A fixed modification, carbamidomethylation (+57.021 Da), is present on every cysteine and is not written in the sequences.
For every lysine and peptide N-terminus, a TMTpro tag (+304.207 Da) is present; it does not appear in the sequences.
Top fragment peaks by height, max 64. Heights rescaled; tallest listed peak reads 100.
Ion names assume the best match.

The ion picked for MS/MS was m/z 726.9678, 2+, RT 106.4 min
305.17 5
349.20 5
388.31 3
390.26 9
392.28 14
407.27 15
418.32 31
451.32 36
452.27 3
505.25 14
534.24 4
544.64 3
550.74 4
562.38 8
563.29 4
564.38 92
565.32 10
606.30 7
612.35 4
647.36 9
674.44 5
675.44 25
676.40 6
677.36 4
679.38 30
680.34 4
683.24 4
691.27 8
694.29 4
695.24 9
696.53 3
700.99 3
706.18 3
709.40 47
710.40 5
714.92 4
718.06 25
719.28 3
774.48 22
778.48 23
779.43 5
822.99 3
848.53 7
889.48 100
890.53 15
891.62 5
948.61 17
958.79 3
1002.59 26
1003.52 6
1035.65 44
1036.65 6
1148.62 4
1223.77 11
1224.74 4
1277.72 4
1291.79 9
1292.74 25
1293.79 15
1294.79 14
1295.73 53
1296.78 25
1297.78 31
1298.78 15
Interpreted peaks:
390.26	a1
418.32	b1
451.32	y1
452.27	y1 isotope
505.25	b2
562.38	b3
564.38	y2
565.32	y2 isotope
675.44	b4
676.40	b4 isotope
679.38	y3
680.34	y3 isotope
718.06	precursor-18^2+
774.48	b5
778.48	y4
779.43	y4 isotope
889.48	b6
890.53	b6 isotope
948.61	y6
1002.59	b7
1003.52	b7 isotope
1035.65	y7
1036.65	y7 isotope
Proposed sequence: LSGIVDIK
Certainty: firm, 99%
Molecular formula: C54[13C]14H119N11[15N]4O18 | Error: +0.1 ppm | Bonds covered: 7 of 7 | Protein: Tudor domain-containing protein 3 (TDRD3, Q9H7E2) | Protein positions: 36-43 | Taxon: Homo sapiens

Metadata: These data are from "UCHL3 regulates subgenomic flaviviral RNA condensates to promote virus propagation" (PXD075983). Sample species: Homo sapiens. Sample conditions: strain: HEK293; material: streptavidin pulldown of cell lysate; extract: biotinylated proteins (BASU proximity labelling, streptavidin enrichment); mixed conditions: ZIKV sfRNA-BoxB or control RNA motif, Zika virus or mock infection. Protease: trypsin. Spectra from Q Exactive HF, fragmentation method CID. Low-resolution MS/MS; allow 0.5 m/z on fragment masses.